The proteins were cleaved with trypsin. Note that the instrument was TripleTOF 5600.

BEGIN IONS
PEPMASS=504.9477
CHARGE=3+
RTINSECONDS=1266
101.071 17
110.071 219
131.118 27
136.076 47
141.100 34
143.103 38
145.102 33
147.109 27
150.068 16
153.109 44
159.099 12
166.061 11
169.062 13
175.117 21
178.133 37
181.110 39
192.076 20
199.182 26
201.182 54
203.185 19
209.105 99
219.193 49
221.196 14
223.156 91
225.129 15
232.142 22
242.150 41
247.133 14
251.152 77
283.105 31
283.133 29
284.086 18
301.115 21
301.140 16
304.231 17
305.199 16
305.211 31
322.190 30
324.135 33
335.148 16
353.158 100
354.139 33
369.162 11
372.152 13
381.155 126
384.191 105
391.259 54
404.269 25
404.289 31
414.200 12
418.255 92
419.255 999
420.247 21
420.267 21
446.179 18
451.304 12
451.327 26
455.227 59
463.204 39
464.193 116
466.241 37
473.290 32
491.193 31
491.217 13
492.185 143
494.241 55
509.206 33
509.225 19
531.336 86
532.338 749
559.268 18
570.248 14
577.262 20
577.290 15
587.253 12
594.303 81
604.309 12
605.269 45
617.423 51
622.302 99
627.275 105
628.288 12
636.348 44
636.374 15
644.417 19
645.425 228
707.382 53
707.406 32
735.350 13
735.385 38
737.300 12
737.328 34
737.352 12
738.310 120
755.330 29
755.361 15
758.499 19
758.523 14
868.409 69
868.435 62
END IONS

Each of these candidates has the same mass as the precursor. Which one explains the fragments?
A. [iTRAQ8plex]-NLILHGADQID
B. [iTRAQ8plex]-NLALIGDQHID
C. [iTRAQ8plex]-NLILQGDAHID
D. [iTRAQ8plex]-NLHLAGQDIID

Result: C, [iTRAQ8plex]-NLILQGDAHID.

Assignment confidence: 99%
Matched peaks:
immonium Q: 101.071
immonium H: 110.071
internal AH-CO: 181.110
internal AH: 209.105
internal HI-CO: 223.156
internal LQ: 242.150
y2: 247.133
internal HI: 251.152
internal QGD: 301.115
tag ion: 305.211
y7-H2O++: 369.162
internal QGDA: 372.152
y3: 384.191
a1: 391.259
internal LQGD: 414.200
b1: 419.255
y4: 455.227
b2: 532.338
y5: 570.248
a3: 617.423
y6: 627.275
b3: 645.425
y7-H2O: 737.328
y7-NH3: 738.310
y7: 755.330
b4: 758.499
y8: 868.409